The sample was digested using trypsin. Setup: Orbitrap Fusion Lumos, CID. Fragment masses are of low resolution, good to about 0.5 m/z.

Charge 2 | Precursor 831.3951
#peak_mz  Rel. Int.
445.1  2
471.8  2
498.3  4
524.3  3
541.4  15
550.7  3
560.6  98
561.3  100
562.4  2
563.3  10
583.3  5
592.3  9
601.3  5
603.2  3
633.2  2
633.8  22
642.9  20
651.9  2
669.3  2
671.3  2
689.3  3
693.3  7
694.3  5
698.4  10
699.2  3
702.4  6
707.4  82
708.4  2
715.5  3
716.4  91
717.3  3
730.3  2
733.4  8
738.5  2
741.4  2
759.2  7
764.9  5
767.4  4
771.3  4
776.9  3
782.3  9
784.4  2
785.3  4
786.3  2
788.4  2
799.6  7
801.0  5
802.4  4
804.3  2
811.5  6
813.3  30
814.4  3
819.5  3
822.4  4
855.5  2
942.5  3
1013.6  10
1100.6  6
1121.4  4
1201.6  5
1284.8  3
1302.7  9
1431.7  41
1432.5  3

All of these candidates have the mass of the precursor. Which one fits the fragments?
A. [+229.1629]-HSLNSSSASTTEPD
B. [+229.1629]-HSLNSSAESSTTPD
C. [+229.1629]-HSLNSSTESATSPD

The answer is A, [+229.1629]-HSLNSSSASTTEPD.

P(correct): 0.99
Peak labels: 592.3 = b10-H2O(2+), 642.9 = b11-H2O(2+), 702.4 = y7-H2O, 707.4 = b12-H2O(2+), 716.4 = b12(2+), 822.4 = prec-H2O(2+), 855.5 = b6, 942.5 = b7, 1013.6 = b8, 1100.6 = b9, 1201.6 = b10, 1284.8 = b11-H2O, 1302.7 = b11, 1431.7 = b12, 1432.5 = b12 M+1